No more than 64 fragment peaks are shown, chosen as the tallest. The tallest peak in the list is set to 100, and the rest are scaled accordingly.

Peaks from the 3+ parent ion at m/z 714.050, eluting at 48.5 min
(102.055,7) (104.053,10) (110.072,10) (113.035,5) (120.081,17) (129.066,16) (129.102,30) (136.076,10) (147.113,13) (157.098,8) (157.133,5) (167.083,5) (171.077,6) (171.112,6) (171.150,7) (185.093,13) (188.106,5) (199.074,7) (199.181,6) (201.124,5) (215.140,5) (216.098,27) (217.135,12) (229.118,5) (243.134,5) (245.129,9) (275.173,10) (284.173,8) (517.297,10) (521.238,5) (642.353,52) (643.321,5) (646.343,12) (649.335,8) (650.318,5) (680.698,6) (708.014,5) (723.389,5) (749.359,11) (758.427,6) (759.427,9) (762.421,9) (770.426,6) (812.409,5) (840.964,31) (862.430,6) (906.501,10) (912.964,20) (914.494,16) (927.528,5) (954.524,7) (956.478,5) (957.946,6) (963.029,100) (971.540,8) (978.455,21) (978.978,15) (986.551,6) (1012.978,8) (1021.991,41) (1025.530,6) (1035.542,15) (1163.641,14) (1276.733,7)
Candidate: TNPFFEKIKEFLEIEGAK (very high)
Mods: none | Molecular formula: C101H154N22O29 | Cleavages seen: 12 of 17 | Protein match: Prephenate dehydrogenase (tyrA, Q6LX39) | Protein's organism: Methanococcus maripaludis | Observed mass: 2139.128 Da | Order taken from the database: T1-N2, F5-K7, I14-E15, G16-A17
Fragment assignments: imm. E = 102.055, imm. F = 120.081, int. GA = 129.066, y1-18 = 129.102, y1 = 147.113, a2 = 188.106, b2-17 = 199.074, y2-17 = 201.124, int. LE-28 = 215.140, b2 = 216.098, int. PF-28 = 217.135, int. LE = 243.134, int. PF = 245.129, y3 = 275.173, y5 = 517.297, int. PFFE = 521.238, y16^3 = 642.353, y6 = 646.343, int. PFFEK = 649.335, y13-18^2 = 758.427, y7 = 759.427, int. PFFEKI = 762.421, y14^2 = 840.964, y8 = 906.501, y15^2 = 914.494, y16-17^2 = 954.524, y16^2 = 963.029, y9 = 1035.542, y10 = 1163.641, y11 = 1276.733

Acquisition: The study covers Nitratidesulfovibrio vulgaris str. Hildenborough and Methanococcus maripaludis S2. Sample details: treatment: monoculture; material: whole cells; medium: CCMA medium, anaerobic, 37 °C; time: stationary phase. The proteins were cleaved with trypsin. Spectra were acquired by HCD fragmentation; the instrument was Orbitrap Exploris 480.